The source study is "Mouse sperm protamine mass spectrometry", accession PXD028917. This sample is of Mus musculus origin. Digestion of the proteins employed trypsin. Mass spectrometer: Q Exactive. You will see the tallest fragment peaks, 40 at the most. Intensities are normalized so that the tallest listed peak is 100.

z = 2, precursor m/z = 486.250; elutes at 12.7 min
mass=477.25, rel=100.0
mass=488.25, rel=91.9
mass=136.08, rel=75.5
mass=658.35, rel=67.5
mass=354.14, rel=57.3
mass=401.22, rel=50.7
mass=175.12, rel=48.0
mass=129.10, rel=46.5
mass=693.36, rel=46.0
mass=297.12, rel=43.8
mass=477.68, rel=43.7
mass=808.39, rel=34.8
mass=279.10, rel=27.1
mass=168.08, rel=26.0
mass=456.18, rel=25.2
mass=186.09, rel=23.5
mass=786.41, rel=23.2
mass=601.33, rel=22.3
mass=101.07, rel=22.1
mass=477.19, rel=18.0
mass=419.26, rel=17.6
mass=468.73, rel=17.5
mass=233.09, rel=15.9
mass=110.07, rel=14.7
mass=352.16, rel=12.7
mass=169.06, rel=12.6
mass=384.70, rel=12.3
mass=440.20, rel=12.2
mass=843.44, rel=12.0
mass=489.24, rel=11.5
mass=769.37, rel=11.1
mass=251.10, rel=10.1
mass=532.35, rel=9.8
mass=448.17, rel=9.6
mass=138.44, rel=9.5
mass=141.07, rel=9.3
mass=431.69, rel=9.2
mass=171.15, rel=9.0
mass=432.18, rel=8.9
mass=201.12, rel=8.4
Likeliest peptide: QGQGLSPER (secure, 99%)
Modified residues: none | Elemental formula: C39H66N14O15 | Explained intensity: 54% | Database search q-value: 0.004 | Species: Mus musculus | Observed mass: 970.485 Da | Stretches of unproven order: Q1-G2, P7-E8
Fragment assignments: 175.12 is y(1) | 401.22 is y(3) | 488.25 is y(4) | 601.33 is y(5) | 658.35 is y(6) | 786.41 is y(7) | 186.09 is b(2) | 384.70 is y(7)-H2O++ | 168.08 is b(2)-H2O | 169.06 is b(2)-NH3 | 297.12 is b(3)-NH3 | 354.14 is b(4)-NH3 | 101.07 is a(1) | 477.25 is precursor-H2O++ | 201.12 is LS internal